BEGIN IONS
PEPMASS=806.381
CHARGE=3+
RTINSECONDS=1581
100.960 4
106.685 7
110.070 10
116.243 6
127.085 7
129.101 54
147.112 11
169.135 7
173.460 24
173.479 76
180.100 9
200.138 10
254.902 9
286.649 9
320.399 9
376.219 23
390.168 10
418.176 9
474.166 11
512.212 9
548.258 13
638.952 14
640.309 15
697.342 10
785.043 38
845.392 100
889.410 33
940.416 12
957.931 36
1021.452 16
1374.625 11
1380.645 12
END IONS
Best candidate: LM[Oxidation]ELHGEGGTSSGTAKPAEGDTGAK
Certainty: 90%
Modified residues: oxidation on M2
Calculated mass: 2416.1176 Da
Bonds covered: 9 of 24
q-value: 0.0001
Protein's organism: Labeo rohita
Order not shown by the fragments: L1-E3, E7-G9, T10-K16, P17-E19, G20-D21, T22-A24
Identified fragments: 147.112: y1, 376.219: y4, 548.258: y6, 845.392: y9, 889.410: y20 2+, 957.931: y21 2+, 390.168: b3, 640.309: b5, 697.342: b6, 940.416: b9, 1021.452: b21 2+, 129.101: y1-H2O, 200.138: y2-H2O, 180.100: y4-NH3 2+, 785.043: parent-CH4SO 3+, 110.070: immonium H

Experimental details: The sample comes from Labeo rohita. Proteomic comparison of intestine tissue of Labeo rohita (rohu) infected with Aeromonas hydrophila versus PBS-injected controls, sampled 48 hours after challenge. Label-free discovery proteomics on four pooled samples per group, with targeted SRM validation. Sample conditions: material: intestine tissue; treatment: vehicle (PBS injection); time: 48 hours post infection. The digest was prepared with trypsin. Setup: Orbitrap Fusion, HCD.